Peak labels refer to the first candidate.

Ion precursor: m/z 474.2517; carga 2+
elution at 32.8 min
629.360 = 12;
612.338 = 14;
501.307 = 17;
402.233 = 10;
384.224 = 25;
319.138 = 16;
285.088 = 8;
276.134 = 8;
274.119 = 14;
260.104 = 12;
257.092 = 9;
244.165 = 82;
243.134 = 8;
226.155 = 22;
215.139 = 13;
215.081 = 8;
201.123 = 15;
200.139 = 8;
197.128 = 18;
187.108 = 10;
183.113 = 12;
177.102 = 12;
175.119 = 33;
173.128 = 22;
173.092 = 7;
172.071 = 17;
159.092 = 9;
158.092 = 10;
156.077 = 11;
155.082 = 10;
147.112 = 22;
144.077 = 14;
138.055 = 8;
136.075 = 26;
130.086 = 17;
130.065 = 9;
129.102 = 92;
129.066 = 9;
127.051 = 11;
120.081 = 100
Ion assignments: 147.112: y(1) +K; 244.165: y(2) +P; 402.233: y(4) +GT; 501.307: y(5) +V; 629.360: y(6) +Q; 172.071: b(2) +NG; 319.138: b(3) +F; 129.102: y(1)-H2O; 130.086: y(1)-NH3; 226.155: y(2)-H2O; 384.224: y(4)-H2O; 612.338: y(6)-NH3; 144.077: a(2); 276.134: internal FQ; 120.081: imm F
Likeliest peptide: NGFQVGTPK, secure
Theoretical neutral mass: 946.4872 Da; Precursor mass error: +1.7 ppm; Matched intensity: 60%; Backbone bonds with an ion: 6 of 8; Observed mass: 946.489 Da

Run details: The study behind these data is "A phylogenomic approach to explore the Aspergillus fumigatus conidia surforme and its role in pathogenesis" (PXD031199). Recorded for this sample: material: conidial surface peptides (trypsin shaving); medium: potato dextrose agar. The sample was digested using trypsin. Instrument for these spectra: Q Exactive HF.